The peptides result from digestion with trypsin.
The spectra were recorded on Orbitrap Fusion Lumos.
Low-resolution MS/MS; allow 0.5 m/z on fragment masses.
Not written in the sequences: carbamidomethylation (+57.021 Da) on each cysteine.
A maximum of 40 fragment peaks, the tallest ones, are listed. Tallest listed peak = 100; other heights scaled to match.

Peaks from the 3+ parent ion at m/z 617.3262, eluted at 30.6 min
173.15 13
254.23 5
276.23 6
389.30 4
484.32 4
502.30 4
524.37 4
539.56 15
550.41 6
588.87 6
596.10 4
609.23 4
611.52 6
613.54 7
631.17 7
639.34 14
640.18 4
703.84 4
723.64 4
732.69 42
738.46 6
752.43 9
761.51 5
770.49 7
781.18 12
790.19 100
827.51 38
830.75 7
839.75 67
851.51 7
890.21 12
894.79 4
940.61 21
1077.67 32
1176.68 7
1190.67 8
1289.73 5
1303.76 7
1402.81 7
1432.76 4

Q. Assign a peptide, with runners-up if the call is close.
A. ATVDGETVHIGGPNLIEK
Certainty: confident
Alternative assignments: nothing close

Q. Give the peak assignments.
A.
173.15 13 b2
254.23 5 b3-18
276.23 6 y2
389.30 4 y3
484.32 4 y4-18
502.30 4 y4
524.37 4 n/a
539.56 15 y10^2
550.41 6 n/a
588.87 6 y11^2
596.10 4 n/a
609.23 4 n/a
611.52 6 precursor-18^3
613.54 7 n/a
631.17 7 n/a
639.34 14 y12^2
640.18 4 n/a
703.84 4 y13^2
723.64 4 n/a
732.69 42 y14^2
738.46 6 n/a
752.43 9 y7-18
761.51 5 n/a
770.49 7 y7
781.18 12 y15-18^2
790.19 100 y15^2
827.51 38 y8
830.75 7 n/a
839.75 67 y16^2
851.51 7 n/a
890.21 12 y17^2
894.79 4 n/a
940.61 21 y9
1077.67 32 y10
1176.68 7 y11
1190.67 8 n/a
1289.73 5 n/a
1303.76 7 n/a
1402.81 7 n/a
1432.76 4 n/a

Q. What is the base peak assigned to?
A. m/z 790.19 is due to y15^2, that is, the last 15 residues (DGETVHIGGPNLIEK), charge 2+.